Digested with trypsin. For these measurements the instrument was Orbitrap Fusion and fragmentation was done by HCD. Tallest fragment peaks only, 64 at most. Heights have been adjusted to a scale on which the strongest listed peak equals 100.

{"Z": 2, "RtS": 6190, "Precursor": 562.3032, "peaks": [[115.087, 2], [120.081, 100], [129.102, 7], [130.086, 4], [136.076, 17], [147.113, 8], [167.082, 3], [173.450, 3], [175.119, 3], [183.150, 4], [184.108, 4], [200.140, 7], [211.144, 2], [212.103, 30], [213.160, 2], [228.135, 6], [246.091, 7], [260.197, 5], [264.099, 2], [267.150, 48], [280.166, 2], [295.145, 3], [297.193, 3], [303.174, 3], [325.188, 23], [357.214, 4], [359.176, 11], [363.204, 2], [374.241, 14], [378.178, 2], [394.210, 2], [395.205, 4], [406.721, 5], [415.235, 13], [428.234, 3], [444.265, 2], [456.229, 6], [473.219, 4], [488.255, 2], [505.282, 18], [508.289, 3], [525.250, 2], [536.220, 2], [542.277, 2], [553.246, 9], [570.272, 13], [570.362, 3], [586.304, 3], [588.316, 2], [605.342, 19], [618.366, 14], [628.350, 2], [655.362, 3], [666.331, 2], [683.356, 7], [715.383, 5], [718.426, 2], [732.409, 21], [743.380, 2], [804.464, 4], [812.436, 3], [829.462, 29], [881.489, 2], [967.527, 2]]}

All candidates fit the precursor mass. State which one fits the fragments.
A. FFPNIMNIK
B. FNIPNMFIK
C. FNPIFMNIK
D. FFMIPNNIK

Result: A, FFPNIMNIK. For the b and y ions, the match counts are 9 for A, 3 for B, 5 for C and 6 for D.

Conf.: 0.99
Labelled peaks:
immonium F: 120.08
a2: 267.15
int(PN): 212.10
y7: 829.46
int(PNI): 325.19
y6: 732.41
y4: 505.28
y5: 618.37
y3: 374.24
y7^2+: 415.24
int(PNIMN): 570.27
int(NIM): 359.18
y1: 147.11
y1-18: 129.10
int(PNIMNI): 683.36
int(NI-28): 200.14
int(MN): 246.09
int(NI): 228.14
int(PNIM): 456.23
y2: 260.20
y7-17^2+: 406.72
y6-17: 715.38
y3-17: 357.21
y1-17: 130.09
int(NIMN): 473.22
int(PN-28): 184.11
b2: 295.15
y7-17: 812.44
y4-17: 488.26
Probably co-isolated: KLASGIYAYLPLGYR, 3+, precursor 562.32. Ions: y1 175.12, y3 395.21, y4 508.29, b6 570.36, y5 605.34, y6 718.43, b8 804.46, y7 881.49, b9 967.53